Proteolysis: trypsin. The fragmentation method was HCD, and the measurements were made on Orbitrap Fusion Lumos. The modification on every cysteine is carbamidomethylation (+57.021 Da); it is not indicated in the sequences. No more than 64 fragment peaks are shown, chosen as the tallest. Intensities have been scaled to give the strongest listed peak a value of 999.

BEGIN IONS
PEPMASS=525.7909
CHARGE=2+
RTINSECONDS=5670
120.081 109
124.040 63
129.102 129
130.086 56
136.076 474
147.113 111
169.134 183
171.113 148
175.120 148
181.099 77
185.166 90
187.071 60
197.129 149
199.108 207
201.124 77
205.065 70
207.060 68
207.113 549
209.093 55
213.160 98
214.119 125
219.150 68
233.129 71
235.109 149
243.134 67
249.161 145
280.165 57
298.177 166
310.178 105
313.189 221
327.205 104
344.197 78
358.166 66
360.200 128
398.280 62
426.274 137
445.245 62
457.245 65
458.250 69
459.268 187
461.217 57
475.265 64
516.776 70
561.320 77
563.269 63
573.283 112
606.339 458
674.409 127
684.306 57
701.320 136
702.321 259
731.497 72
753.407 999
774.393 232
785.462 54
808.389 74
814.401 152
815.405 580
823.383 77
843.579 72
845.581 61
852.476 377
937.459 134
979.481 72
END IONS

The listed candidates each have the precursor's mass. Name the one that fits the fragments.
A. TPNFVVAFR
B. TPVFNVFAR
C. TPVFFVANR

The answer is TPVFFVANR, option C. b and y ions matched: 4 for A, 8 for B and 10 for C.

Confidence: 99%
Assignments: 175.120: y1; 360.200: y3; 459.268: y4; 606.339: y5; 753.407: y6; 852.476: y7; 475.265: y8++; 199.108: b2; 298.177: b3; 445.245: b4; 181.099: b2-H2O; 280.165: b3-H2O; 171.113: a2; 344.197: PVF internal; 120.081: immonium F